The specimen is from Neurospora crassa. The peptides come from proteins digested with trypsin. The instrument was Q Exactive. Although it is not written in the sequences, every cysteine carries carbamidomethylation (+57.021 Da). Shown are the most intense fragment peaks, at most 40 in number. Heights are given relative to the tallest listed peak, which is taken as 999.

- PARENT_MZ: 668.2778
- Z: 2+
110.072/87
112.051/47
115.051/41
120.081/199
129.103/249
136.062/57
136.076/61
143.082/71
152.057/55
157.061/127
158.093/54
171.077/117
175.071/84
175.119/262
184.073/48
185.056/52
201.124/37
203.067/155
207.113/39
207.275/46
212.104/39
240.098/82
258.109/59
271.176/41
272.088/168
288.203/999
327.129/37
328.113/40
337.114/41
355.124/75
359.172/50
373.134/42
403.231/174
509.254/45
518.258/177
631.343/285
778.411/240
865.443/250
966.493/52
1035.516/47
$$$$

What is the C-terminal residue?
R, that is, arginine.

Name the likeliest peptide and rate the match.
SDS(ph)TSFLDDLR
Confidence: 98%
Lower-ranked matches: none

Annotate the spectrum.
m/z 175.119: y1 +R
m/z 288.203: y2 +L
m/z 403.231: y3 +D
m/z 518.258: y4 +D
m/z 631.343: y5 +L
m/z 778.411: y6 +F
m/z 865.443: y7 +S
m/z 966.493: y8 +T
m/z 203.067: b2 +SD
m/z 158.093: y1-NH3
m/z 271.176: y2-NH3
m/z 1035.516: y9-H3PO4
m/z 185.056: b2-H2O
m/z 272.088: b3-H3PO4
m/z 373.134: b4-H3PO4
m/z 175.071: a2
m/z 120.081: immonium F

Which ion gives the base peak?
The peak at m/z 288.203 is y2: the last 2 residues (LR), charge 1+.